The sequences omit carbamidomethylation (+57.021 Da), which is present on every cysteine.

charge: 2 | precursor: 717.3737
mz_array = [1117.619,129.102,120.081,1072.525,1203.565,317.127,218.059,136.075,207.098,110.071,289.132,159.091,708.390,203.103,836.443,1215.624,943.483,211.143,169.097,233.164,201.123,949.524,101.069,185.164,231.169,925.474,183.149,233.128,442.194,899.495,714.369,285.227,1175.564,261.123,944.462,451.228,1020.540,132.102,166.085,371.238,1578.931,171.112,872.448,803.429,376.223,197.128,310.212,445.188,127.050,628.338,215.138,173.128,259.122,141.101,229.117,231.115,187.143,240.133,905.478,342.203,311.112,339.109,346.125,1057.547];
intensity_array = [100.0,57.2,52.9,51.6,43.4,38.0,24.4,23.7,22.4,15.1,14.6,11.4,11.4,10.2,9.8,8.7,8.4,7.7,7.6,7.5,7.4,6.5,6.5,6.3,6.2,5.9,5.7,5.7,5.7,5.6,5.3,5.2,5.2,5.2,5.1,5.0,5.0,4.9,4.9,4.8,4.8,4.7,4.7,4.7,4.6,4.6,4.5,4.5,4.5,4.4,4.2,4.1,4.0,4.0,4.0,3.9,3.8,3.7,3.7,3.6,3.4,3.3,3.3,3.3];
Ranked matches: {"[+42.0106]-SSEVIRGTAEMVL": "90%"}
Formula: C60H104N16O22S
Theoretical neutral mass: 1432.7232 Da
Share of listed intensity explained: 19%
Bond coverage: 8 of 12
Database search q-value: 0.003
Organism: Mus musculus
Observed mass: 1432.733 Da
Marked peaks: {"132.102": "y1", "231.169": "y2", "346.125": "b3", "445.188": "b4", "714.369": "b6", "872.448": "b8", "925.474": "b9-H2O", "943.483": "b9", "1072.525": "b10", "1175.564": "a11", "1203.565": "b11"}

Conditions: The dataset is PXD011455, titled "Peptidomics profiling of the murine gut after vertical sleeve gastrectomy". The sample comes from Mus musculus. Experimental condition: extract: 80% acetonitrile supernatant, HLB solid phase extraction, reduced and alkylated peptides. Note that the peptides were measured with no protease digestion. Spectrometer: Q Exactive.